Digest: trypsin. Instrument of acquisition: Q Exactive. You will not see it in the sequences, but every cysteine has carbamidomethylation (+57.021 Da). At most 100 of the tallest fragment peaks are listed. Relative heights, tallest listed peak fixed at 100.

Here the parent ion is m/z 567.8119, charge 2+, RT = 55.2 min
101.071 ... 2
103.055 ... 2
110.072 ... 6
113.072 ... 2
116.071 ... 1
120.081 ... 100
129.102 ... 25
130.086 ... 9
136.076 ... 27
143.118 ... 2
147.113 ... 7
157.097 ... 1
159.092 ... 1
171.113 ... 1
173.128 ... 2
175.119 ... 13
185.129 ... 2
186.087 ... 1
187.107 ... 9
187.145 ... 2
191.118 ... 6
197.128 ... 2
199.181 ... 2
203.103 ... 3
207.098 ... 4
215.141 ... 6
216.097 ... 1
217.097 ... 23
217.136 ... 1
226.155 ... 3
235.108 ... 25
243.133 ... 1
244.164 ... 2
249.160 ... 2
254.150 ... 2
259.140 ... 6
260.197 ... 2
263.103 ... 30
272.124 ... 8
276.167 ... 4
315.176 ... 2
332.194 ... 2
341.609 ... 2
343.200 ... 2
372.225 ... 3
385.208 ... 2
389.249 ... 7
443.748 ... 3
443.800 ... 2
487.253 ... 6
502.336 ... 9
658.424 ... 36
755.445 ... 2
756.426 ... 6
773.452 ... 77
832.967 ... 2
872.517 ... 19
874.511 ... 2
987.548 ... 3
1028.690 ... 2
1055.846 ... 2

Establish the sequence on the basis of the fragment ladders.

The precursor ion at m/z 567.8119 carries charge 2+, so its neutral mass is 1133.609 Da.

y ions in order from the C-terminus, measured from water plus a proton (19.018):
y1 175.119: +156.101 = R
y2 276.167: +101.048 = T
y3 389.249: +113.082 = L/I
y4 502.336: +113.087 = L/I
y 658.424: +156.088 = maybe R, or G + V; order not shown
y 773.452: +115.028 = possibly D
y 872.517: +99.065 = V
y 987.548: +115.031 = D
Between the last y ion and the whole peptide (MH+): 147.07 = F

These singly charged ions give only part of the sequence: FDV[115.028 Da][156.088 Da]LLTR. Read L as L or I.

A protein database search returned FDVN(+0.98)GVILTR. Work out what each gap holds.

- N(+0.98): calculated 115.027, observed 115.028
- GV: calculated 156.090, observed 156.088
The peptide's calculated mass is 1133.608 Da.

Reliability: 99%
Labelled peaks:
m/z 120.08: Imm-F
m/z 129.10: internal GV-CO
m/z 157.10: internal GV
m/z 175.12: y1
m/z 187.15: internal LT-CO
m/z 197.13: internal LT-H2O
m/z 215.14: internal LT
m/z 235.11: a2
m/z 259.14: y2-NH3
m/z 263.10: b2
m/z 272.12: internal VN(+0.98)G
m/z 276.17: y2
m/z 372.23: y3-NH3
m/z 385.21: internal N(+0.98)GVI
m/z 389.25: y3
m/z 502.34: y4
m/z 658.42: y6
m/z 755.45: y7-H2O
m/z 756.43: y7-NH3
m/z 773.45: y7
m/z 872.52: y8
m/z 987.55: y9